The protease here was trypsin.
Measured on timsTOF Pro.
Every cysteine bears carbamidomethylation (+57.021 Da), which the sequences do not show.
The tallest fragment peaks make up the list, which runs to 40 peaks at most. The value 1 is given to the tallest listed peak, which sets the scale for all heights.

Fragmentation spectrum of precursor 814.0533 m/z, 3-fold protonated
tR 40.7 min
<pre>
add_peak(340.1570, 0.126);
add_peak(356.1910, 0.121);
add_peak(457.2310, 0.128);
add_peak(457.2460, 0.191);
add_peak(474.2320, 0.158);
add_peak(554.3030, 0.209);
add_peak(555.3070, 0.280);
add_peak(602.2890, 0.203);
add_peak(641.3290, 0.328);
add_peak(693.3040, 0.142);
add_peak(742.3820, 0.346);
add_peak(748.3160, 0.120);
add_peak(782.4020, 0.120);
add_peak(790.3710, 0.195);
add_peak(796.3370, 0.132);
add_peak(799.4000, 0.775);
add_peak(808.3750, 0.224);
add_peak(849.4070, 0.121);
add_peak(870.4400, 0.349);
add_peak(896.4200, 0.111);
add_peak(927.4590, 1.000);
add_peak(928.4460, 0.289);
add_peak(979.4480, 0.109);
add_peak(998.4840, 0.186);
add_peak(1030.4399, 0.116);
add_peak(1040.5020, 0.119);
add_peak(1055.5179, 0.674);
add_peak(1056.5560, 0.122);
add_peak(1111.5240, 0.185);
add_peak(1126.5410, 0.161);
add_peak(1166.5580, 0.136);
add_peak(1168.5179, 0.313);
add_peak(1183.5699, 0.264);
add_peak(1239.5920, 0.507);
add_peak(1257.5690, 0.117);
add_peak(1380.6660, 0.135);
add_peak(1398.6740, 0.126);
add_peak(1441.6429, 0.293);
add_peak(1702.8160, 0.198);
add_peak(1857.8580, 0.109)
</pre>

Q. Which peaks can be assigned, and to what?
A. 927.4590 y11+, 799.4000 y9+, 1055.5179 y13+, 870.4400 y10+, 742.3820 y8+, 641.3290 y7+, 1168.5179 b11-H2O+, 1183.5699 y15+, 808.3750 b7+, 554.3030 y6+, 602.2890 b5-H2O+, 790.3710 b7-H2O+, 457.2460 b4+, 998.4840 y12+, 1126.5410 y14+, 1166.5580 y15-NH3+, 1380.6660 y18-H2O+, 1398.6740 y18+, 356.1910 b3+, 1257.5690 b12+

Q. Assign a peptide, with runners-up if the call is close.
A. VQQTYTSSFSGAGAGAGAGTSGPAGPR
Reliability: very high
Lower-ranked matches: none

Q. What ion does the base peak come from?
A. Identity of m/z 927.4590: y11+ - the last 11 residues (GAGTSGPAGPR), charge 1+.